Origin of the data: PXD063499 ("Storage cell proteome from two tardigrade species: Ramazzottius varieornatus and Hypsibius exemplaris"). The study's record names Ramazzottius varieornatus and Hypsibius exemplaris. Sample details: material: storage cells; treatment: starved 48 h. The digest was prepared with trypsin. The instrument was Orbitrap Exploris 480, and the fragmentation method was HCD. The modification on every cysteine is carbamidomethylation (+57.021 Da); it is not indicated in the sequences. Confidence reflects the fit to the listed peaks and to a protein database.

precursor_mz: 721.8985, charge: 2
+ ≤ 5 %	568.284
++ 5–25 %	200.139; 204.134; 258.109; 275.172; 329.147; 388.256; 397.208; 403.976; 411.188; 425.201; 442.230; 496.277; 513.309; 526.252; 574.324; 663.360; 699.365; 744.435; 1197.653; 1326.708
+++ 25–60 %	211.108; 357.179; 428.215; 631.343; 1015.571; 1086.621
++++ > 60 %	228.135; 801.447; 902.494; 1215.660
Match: VQEALTGLGGELAGK
Conf.: high
PTMs: none; Elemental formula: C62H107N17O22; Protein: arginine kinase (BV898_00233, A0A1W0XFD3); Protein positions: 157-171; Protein's organism: Hypsibius exemplaris; Observed mass: 1441.782 Da; Residues the ladder does not order: V1-Q2, G10-E11, G14-K15
Fragment ions: 204.13 [y2]; 275.17 [y3]; 388.26 [y4]; 574.32 [y6]; 631.34 [y7]; 744.44 [y8]; 801.45 [y9]; 902.49 [y10]; 1015.57 [y11]; 1086.62 [y12]; 1215.66 [y13]; 228.14 [b2]; 357.18 [b3]; 428.22 [b4]; 699.37 [b7]; 1197.65 [y13-H2O]; 1326.71 [y14-NH3]; 663.36 [y14-H2O^2+]; 211.11 [b2-NH3]; 411.19 [b4-NH3]; 200.14 [a2]; 258.11 [internal QE]; 329.15 [internal QEA]; 442.23 [internal QEAL]